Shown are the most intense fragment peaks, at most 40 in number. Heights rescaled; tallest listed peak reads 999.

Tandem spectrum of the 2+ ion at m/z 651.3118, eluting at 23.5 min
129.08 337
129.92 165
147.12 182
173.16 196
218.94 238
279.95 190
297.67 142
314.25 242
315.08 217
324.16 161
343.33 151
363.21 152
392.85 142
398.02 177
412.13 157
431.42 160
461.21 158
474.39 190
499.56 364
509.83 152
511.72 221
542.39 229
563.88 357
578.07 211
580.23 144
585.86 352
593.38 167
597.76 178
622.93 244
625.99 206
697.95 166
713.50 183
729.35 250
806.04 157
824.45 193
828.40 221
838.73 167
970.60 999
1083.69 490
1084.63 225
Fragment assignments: y1-H2O at 129.08; y1 at 147.12; b3-H2O at 314.25; y4-NH3 at 431.42; b5 at 474.39; y10++ at 542.39; y11++ at 585.86; y6 at 713.50; y7 at 828.40; y9 at 970.60; y10 at 1083.69; y10 13C at 1084.63
Sequence: MSLAADHQATEK (confident, 99%)
Mods: none
Theoretical neutral mass: 1300.6082 Da
Precursor error: +0.7 ppm
Explained intensity: 41%
Backbone bonds with an ion: 6 of 11
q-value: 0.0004
From protein: NAD(P)-binding domain-containing protein (DR_0011, Q9RYD9)
Protein positions: 120-131
Taxon: Deinococcus radiodurans
Residues whose order the peaks leave open: H7-E11

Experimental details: The peptides come from proteins digested with trypsin. The spectra were recorded with HCD fragmentation. Fragment tolerance: 0.5 m/z.